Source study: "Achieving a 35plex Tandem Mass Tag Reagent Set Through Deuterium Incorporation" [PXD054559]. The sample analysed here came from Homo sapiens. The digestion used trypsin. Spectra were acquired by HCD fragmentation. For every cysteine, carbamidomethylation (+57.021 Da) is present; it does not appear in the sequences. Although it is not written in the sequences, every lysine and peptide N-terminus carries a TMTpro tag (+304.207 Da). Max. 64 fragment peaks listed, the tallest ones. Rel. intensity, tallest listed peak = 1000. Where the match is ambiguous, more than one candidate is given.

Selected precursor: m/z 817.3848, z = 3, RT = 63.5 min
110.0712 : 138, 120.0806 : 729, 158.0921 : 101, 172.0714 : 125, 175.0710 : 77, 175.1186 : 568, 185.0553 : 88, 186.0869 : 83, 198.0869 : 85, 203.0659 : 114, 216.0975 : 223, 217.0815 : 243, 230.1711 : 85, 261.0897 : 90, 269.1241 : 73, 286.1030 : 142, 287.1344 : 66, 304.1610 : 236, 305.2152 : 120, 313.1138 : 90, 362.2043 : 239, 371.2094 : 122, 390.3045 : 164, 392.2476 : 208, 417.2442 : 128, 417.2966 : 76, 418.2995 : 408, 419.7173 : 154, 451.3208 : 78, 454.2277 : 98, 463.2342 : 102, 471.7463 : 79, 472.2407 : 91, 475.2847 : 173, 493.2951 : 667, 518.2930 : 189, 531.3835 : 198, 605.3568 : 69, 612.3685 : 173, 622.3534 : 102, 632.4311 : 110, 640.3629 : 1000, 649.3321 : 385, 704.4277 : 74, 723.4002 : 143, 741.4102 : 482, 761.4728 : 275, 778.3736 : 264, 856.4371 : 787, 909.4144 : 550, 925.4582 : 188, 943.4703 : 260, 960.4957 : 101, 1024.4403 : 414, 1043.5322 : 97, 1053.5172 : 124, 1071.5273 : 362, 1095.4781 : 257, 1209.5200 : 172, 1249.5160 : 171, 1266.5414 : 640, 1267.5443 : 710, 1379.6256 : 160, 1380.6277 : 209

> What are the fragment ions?
- 120.0806: immonium F
- 158.0921: y1-NH3
- 172.0714: internal GN
- 175.0710: internal DS-CO
- 175.1186: y1
- 185.0553: internal DS-H2O
- 186.0869: internal NA
- 198.0869: internal SQ-H2O
- 203.0659: internal DS
- 216.0975: internal SQ
- 217.0815: internal TD
- 261.0897: internal ME
- 287.1344: y2-NH3
- 304.1610: y2
- 305.2152: intact tag
- 392.2476: b1
- 417.2442: y3
- 475.2847: b2-H2O
- 493.2951: b2
- 518.2930: y4
- 612.3685: a3
- 622.3534: b3-H2O
- 640.3629: b3
- 649.3321: y5
- 723.4002: b4-H2O
- 741.4102: b4
- 778.3736: y6
- 856.4371: b5
- 909.4144: y7
- 925.4582: b6-H2O
- 943.4703: b6
- 1024.4403: y8
- 1043.5322: a7
- 1053.5172: b7-H2O
- 1071.5273: b7
- 1095.4781: y9
- 1209.5200: y10
- 1249.5160: y11-NH3
- 1266.5414: y11
- 1267.5443: y11 iso1
- 1379.6256: y12
- 1380.6277: y12 iso1

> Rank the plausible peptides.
{"STFTDSQLGNADMEMTLER": "99%"}

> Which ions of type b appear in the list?
b1, b2, b3, b4, b5, b6 and b7.

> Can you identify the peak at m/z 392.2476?
Assignment for m/z 392.2476: b1, i.e. the first residue (S), charge 1+.

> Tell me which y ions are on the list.
y1, y2, y3, y4, y5, y6, y7, y8, y9, y10, y11 and y12.

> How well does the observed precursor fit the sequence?
With a calculated m/z of 817.3881, the error comes to -4.1 ppm.